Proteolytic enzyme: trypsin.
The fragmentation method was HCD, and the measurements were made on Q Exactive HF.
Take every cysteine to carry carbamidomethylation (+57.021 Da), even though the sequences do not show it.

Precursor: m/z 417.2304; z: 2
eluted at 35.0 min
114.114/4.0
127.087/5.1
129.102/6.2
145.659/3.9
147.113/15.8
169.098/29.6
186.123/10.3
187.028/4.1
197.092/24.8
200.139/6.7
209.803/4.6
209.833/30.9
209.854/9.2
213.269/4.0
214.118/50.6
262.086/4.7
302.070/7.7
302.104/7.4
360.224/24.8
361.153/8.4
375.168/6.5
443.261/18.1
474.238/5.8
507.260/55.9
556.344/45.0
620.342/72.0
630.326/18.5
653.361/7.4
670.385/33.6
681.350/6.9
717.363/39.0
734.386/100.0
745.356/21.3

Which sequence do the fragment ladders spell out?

Taking the precursor at m/z 417.2304 with its charge of 2+, we get a neutral mass of 832.446 Da.

y-ion ladder, read starting at the C-terminus, from H2O plus a proton (19.018):
y1 147.113: +128.095 = K
y3 360.224: +213.111 = a gap (could be G + R, or N + V, in either order)
y4 507.260: +147.036 = M(+15.99)
y5 620.342: +113.082 = L/I
y6 734.386: +114.044 = N
From the last y ion to the intact peptide (MH+): 99.07 = V

We read the b series from the N-terminus, starting from a proton (1.007):
b2 214.118: +213.111 = a gap (could be G + R, or N + V, in either order)
b4 474.238: +260.120 = a gap (could be L/I + M(+15.99), or P + Y, in either order)
Mass difference, last b ion to MH+ minus H2O: 341.20 = a gap, left open

Together the steps give VNLM[+15.9949]<213.111>K, with each open stretch written as its mass. Leu and Ile weigh the same, so both are written L.

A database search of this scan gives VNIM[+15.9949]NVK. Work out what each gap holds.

213.111: NV, 213.111 by calculation
Whole peptide: calculated 832.448 Da, measured 832.446.

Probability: 0.99
Annotated peaks:
y1-18 129.102
y1 147.113
a2 186.123
b2-17 197.092
b2 214.118
int. M[+15.9949]N 262.086
y3 360.224
int. M[+15.9949]NV 361.153
int. NIM[+15.9949] 375.168
y4-64 443.261
b4 474.238
y4 507.260
y5-64 556.344
y5 620.342
y6-64 670.385
y6-17 717.363
y6 734.386